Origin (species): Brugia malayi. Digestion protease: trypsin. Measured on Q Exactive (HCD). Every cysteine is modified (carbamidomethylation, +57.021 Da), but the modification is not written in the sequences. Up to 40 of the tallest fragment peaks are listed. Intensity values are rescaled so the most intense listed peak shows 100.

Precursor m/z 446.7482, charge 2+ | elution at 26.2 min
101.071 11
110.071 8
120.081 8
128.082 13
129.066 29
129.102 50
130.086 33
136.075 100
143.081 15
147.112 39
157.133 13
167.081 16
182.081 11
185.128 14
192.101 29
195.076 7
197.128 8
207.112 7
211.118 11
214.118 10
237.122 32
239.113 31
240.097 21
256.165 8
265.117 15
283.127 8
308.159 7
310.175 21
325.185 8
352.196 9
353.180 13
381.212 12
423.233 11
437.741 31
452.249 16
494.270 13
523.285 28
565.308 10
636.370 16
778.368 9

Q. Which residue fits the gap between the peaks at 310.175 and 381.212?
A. gap=71.037; residue=alanine (A); residue mass=71.037

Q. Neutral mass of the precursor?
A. Result 891.482 Da; calc: (m/z − 1.00728) × 2.

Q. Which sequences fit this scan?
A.
  QQIAAAYK (firm, 99%)

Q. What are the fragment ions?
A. 136.075 = imm. Y; 129.102 = y(1)-H2O; 147.112 = y(1); 130.086 = y(1)-NH3; 437.741 = parent-H2O^2+; 239.113 = b(2)-H2O; 523.285 = y(5); 240.097 = b(2)-NH3; 310.175 = y(2); 636.370 = y(6); 452.249 = y(4); 143.081 = AA internal; 185.128 = IA internal; 494.270 = b(5)-H2O; 353.180 = b(3)-NH3; 157.133 = IA-CO internal; 381.212 = y(3); 423.233 = b(4)-H2O; 101.071 = a(1); 214.118 = AAA internal; 565.308 = b(6)-H2O; 352.196 = b(3)-H2O; 256.165 = IAA internal

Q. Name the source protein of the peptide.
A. Annexin (Bma-nex-2, A0A4E9FUF6), residues 285 to 292.

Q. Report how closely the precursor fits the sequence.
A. A theoretical m/z of 446.7480 puts the error at +0.5 ppm.